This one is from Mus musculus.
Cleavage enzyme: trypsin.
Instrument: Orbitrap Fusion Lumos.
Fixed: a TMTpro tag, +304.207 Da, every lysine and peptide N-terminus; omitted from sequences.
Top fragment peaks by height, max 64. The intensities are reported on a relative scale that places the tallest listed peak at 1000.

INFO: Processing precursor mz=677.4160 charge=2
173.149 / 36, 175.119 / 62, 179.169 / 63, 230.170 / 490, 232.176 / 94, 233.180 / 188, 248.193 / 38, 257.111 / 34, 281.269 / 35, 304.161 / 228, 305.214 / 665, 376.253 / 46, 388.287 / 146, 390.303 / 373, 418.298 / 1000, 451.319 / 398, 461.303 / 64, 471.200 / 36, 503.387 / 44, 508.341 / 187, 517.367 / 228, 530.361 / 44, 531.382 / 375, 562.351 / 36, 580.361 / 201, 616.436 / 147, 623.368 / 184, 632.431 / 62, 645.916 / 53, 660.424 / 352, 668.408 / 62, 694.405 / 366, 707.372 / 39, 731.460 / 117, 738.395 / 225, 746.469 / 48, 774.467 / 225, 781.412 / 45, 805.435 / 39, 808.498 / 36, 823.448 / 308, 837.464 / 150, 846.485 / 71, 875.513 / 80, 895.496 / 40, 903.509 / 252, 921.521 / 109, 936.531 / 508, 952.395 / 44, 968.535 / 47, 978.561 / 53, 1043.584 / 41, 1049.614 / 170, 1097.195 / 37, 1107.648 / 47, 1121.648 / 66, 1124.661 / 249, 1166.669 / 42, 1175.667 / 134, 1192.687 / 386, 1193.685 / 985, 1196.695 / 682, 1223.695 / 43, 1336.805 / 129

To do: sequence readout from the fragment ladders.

The precursor appears at m/z 677.4160 with charge 2+; its neutral mass is 1352.817 Da.

y series, read from the C-terminus, starting from water plus a proton (19.018):
y1 451.319: +432.301 = K(+304.21)
y3 623.368: +172.049 = tentatively D + G, order unknown
y4 694.405: +71.037 = A
y5 823.448: +129.043 = E
y6 936.531: +113.083 = L/I
Remaining mass between the last y ion and MH+: 417.29 = L/I with the terminal +304.21

b ions read from the N-terminal end; the starting point is a proton (1.007):
b1 418.298: +417.291 = L/I with the terminal +304.21
b2 531.382: +113.084 = L/I
b3 660.424: +129.042 = E
b4 731.460: +71.036 = A
b6 903.509: +172.049 = tentatively D + G, order unknown
The gap from the last b ion to the whole peptide (MH+, less water) is 432.31, which corresponds to K(+304.21)

These singly charged ions give only part of the sequence: LLEA<172.049>K. L stands for leucine or isoleucine, which have the same mass.

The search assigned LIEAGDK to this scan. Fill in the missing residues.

172.049: GD, 172.048 by calculation
Total: 1352.816 Da calculated, 1352.817 Da from the precursor.

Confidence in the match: good
Assigned peaks: [(305.214, "whole tag"), (390.303, "a1"), (418.298, "b1"), (451.319, "y1"), (503.387, "a2"), (531.382, "b2"), (623.368, "y3"), (632.431, "a3"), (660.424, "b3"), (668.408, "p-H2O^2+"), (694.405, "y4"), (731.460, "b4"), (805.435, "y5-H2O"), (823.448, "y5"), (875.513, "a6"), (903.509, "b6"), (936.531, "y6")]